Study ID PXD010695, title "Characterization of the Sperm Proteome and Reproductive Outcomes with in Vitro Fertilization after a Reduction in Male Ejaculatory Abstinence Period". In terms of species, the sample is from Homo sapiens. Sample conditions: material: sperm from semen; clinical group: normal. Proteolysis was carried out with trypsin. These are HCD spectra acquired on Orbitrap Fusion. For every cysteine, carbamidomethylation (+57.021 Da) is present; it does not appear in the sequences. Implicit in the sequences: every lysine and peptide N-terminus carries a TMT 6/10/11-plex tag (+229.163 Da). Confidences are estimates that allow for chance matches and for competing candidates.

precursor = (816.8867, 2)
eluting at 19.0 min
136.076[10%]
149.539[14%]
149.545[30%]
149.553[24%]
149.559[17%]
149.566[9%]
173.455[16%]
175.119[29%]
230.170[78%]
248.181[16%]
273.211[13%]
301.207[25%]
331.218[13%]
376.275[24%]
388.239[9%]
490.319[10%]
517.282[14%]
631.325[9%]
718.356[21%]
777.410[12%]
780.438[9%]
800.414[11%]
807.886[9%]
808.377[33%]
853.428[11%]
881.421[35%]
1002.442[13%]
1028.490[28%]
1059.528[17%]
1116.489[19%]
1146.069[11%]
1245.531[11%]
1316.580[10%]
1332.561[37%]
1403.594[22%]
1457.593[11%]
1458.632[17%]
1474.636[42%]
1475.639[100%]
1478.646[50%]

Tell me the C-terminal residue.
R, that is, arginine.

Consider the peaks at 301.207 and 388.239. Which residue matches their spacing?
For a gap of 87.032, the match is serine (S), with residue mass 87.032.

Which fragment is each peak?
y1 +R (175.12); y8 (1002.44); y9 +N (1116.49); y10 +E (1245.53); y11 +S (1332.56); b1 +A (301.21); b2 +S (388.24); b3 +E (517.28); b4 +N (631.33); b5 +S (718.36); b6 +Y (881.42); b7 +F (1028.49); b9 +CQ (1316.58); a1 (273.21); a6 (853.43); precursor-H2O^2 (807.89); precursor-NH3^2 (808.38); imm Y (136.08); whole tag (230.17)

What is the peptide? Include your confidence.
{"ASENSYFCQAAR": "firm"}